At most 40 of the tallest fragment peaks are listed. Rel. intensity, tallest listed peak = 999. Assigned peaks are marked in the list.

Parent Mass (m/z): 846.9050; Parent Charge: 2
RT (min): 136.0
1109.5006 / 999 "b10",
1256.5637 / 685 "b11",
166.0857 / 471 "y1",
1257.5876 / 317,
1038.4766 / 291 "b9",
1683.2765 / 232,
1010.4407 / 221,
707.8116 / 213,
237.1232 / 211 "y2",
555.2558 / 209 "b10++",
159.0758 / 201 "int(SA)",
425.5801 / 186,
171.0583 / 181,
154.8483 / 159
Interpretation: VANILHDDC[Carbamidomethyl]AFLSAF (90%)
PTMs: carbamidomethylation on C9; Chemical formula: C76H113N19O23S; Mass error: -1.4 ppm; Explained intensity: 67%; From protein: Endoplasmic reticulum resident protein 44 (ERP44, Q9BS26); Organism: Homo sapiens; Measured neutral mass: 1691.795 Da; Cleavage: one end was not made by the enzyme

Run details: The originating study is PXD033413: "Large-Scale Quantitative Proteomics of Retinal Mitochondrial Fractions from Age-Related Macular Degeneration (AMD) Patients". The biological material was derived from Homo sapiens. The sample: material: retinal pigment epithelium, organelle-enriched fraction; clinical group: early AMD (Minnesota Grading System stage 2). The digesting enzyme was trypsin. Mass spectrometer used: Orbitrap Fusion Lumos.